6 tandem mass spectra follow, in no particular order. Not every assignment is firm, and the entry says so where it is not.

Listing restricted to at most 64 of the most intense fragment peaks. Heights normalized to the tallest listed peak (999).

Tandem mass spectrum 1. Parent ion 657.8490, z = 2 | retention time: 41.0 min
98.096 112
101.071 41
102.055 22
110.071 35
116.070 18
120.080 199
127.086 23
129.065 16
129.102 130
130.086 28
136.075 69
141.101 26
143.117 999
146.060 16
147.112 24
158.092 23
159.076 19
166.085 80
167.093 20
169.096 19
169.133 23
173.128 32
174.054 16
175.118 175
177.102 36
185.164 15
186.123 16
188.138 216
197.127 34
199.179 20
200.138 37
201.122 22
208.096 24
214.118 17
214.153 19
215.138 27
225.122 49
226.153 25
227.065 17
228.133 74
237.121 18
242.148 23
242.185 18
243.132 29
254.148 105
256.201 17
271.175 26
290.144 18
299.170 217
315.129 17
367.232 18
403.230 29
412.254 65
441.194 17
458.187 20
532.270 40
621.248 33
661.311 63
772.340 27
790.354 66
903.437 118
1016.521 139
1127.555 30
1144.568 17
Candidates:
* (cam)-IQLLEEELDR, probability 0.90
Precursor mass error: +0.6 ppm; Bond coverage: 9 of 9; Precursor neutral mass: 1313.683 Da
Fragment matches:
175.118  y1
290.144  y2
403.230  y3
532.270  y4
661.311  y5
790.354  y6
903.437  y7
1016.521  y8
1144.568  y9
299.170  b2
412.254  b3
158.092  y1-NH3
772.340  y6-H2O
1127.555  y9-NH3
143.117  a1
271.175  a2
214.153  internal QL-CO
215.138  internal LE-CO
225.122  internal LE-H2O
242.148  internal QL
243.132  internal LE
101.071  immonium Q
102.055  immonium E

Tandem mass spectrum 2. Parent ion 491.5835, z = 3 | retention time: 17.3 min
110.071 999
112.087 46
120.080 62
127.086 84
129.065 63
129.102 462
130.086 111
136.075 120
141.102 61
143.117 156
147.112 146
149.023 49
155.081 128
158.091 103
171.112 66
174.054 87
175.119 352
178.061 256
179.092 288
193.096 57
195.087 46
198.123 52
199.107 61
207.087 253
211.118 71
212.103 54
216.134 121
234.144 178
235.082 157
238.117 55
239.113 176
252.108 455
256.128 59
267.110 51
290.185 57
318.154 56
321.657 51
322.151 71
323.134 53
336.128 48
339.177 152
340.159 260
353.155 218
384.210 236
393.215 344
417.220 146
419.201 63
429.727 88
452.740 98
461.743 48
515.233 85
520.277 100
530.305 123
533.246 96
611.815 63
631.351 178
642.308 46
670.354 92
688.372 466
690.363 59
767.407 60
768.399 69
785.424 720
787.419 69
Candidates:
* (cam)-GHTPTHPGTLNQR, probability 0.65
* GH(cam)TPTHPGTLNQR, probability 0.05
Precursor neutral mass: 1471.729 Da
Fragment matches (first sequence):
175.119  y1
417.220  y3
530.305  y4
631.351  y5
688.372  y6
785.424  y7
393.215  y7 2+
461.743  y8 2+
252.108  b2
353.155  b3
158.091  y1-NH3
767.407  y7-H2O
768.399  y7-NH3
384.210  y7-H2O 2+
452.740  y8-H2O 2+
533.246  b5-H2O
127.086  internal PG-CO
155.081  internal PG
171.112  internal TP-CO
199.107  internal TP
211.118  internal HT-CO
238.117  internal PGT-H2O
239.113  internal HT
256.128  internal PGT
110.071  immonium H
112.087  immonium R-NH3

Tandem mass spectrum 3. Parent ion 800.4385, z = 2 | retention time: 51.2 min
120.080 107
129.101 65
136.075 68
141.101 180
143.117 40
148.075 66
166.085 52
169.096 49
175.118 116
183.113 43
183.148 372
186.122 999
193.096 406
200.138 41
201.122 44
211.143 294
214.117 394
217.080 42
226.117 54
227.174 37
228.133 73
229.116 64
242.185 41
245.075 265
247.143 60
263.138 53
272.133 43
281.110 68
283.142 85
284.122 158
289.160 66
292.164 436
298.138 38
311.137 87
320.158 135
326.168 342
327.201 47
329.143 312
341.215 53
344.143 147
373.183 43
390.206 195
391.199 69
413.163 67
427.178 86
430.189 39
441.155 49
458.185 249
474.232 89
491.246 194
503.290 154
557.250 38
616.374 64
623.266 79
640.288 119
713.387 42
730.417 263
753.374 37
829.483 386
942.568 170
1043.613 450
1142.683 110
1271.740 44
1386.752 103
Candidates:
* (cam)-GVDEVTIVNILTNR, probability 0.60
Precursor neutral mass: 1598.862 Da
Fragment matches:
175.118  y1
289.160  y2
390.206  y3
503.290  y4
616.374  y5
730.417  y6
829.483  y7
942.568  y8
1043.613  y9
1142.683  y10
1386.752  y12
214.117  b2
329.143  b3
458.185  b4
557.250  b5
272.133  y2-NH3
373.183  y3-NH3
713.387  y6-NH3
311.137  b3-H2O
640.288  b6-H2O
753.374  b7-H2O
186.122  a2
430.189  a4
183.113  internal VT-H2O
200.138  internal NI-CO
201.122  internal VT
217.080  internal DE-CO
227.174  internal IL
228.133  internal NI
229.116  internal EV
245.075  internal DE
327.201  internal IVN
341.215  internal NIL
344.143  internal VDE

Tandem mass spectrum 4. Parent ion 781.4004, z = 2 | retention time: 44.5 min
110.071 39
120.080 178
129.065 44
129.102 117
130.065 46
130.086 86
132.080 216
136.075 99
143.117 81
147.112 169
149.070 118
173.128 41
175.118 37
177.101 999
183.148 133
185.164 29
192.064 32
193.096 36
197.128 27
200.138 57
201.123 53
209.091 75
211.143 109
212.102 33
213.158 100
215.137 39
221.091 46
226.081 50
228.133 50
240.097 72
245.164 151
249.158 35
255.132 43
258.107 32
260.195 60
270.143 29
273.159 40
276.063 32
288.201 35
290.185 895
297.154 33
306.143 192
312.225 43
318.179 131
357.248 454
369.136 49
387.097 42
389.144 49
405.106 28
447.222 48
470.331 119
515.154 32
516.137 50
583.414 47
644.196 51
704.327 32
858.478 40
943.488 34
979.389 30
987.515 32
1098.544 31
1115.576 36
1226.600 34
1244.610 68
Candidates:
* (cam)-FLEQEC(cam)DILPLK, probability 0.70
Precursor neutral mass: 1560.786 Da
Fragment matches:
147.112  y1
260.195  y2
357.248  y3
470.331  y4
583.414  y5
858.478  y7
987.515  y8
1115.576  y9
1244.610  y10
318.179  b2
447.222  b3
704.327  b5
979.389  b7
129.102  y1-H2O
130.086  y1-NH3
1098.544  y9-NH3
1226.600  y10-H2O
177.101  a1
290.185  a2
183.148  internal LP-CO
211.143  internal LP
240.097  internal EQ-H2O
258.107  internal EQ
276.063  internal C(cam)D
387.097  internal EC(cam)D-H2O
389.144  internal C(cam)DI
405.106  internal EC(cam)D
120.080  immonium F

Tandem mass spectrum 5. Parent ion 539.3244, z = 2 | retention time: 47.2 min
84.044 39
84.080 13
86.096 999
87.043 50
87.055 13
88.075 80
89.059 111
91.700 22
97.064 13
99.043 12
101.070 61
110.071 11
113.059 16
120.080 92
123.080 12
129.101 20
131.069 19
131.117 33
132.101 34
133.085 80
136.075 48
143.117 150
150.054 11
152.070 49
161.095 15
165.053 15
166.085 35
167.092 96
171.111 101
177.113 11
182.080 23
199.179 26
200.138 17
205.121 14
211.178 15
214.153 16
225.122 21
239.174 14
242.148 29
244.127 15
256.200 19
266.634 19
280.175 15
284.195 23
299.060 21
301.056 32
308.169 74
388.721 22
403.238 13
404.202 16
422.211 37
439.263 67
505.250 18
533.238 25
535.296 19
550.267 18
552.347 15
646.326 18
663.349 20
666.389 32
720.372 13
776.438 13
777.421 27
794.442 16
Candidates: no reliable match
Precursor neutral mass: 1076.634 Da

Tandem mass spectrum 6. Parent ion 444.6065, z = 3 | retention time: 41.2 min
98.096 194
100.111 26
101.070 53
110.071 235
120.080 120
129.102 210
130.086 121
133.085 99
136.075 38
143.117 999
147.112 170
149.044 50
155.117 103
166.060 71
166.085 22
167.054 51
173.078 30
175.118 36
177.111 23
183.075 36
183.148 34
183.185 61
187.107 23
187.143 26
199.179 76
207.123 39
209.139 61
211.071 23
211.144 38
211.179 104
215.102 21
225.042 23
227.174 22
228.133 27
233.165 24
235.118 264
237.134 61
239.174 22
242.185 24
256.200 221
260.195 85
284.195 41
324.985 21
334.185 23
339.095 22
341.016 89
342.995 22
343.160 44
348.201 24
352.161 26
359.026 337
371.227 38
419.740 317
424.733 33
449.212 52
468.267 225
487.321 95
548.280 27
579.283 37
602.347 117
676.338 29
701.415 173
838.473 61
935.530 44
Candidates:
* (cam)-LILPHVDVQLK, probability 0.70
Precursor neutral mass: 1330.798 Da
Fragment matches:
147.112  y1
260.195  y2
487.321  y4
602.347  y5
701.415  y6
838.473  y7
419.740  y7 2+
935.530  y8
468.267  y8 2+
284.195  b2
129.102  y1-H2O
130.086  y1-NH3
242.185  y2-H2O
371.227  y3-NH3
143.117  a1
256.200  a2
183.148  internal LP-CO
187.107  internal VD-CO
199.179  internal IL-CO
207.123  internal PH-CO
209.139  internal HV-CO
211.144  internal LP
215.102  internal VD
227.174  internal IL
228.133  internal VQ
235.118  internal PH
237.134  internal HV
334.185  internal PHV
343.160  internal DVQ
348.201  internal LPH
352.161  internal HVD
449.212  internal PHVD
548.280  internal PHVDV
676.338  internal PHVDVQ
101.070  immonium Q
110.071  immonium H

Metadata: Digestion: trypsin. Fragmentation: HCD.